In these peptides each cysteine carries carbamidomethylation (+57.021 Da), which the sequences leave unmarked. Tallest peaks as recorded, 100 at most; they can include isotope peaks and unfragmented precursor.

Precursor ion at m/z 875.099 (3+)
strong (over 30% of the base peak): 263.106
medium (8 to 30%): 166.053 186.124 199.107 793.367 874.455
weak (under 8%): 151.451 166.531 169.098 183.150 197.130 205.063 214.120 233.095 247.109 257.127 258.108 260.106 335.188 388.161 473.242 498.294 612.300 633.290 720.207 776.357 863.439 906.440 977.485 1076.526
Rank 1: NVYTSEVLAVVMQQLMEQSPLPM(ox) - very likely, 90%
Calculated mass: 2622.2743 Da | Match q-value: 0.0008 | Precursor neutral mass: 2622.275 Da | Peptide ends: one end was not made by the enzyme
Peak annotations:
263.106 y2
199.107 y2-CH4SO
166.053 y1
186.124 a2
793.367 b7
214.120 b2
473.242 y4
776.357 b7-NH3
906.440 b8
977.485 b9
258.108 internal-EQ
260.106 internal-MQ

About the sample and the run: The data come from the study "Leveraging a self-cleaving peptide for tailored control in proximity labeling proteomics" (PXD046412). The sample was prepared from Homo sapiens. The sample: material: cells; extract: streptavidin pull-down of biotinylated proteins. The protein sample was treated with trypsin for digestion. The data come from Q Exactive HF. Fragments with a clear isotope pattern were recalculated as singly charged ions.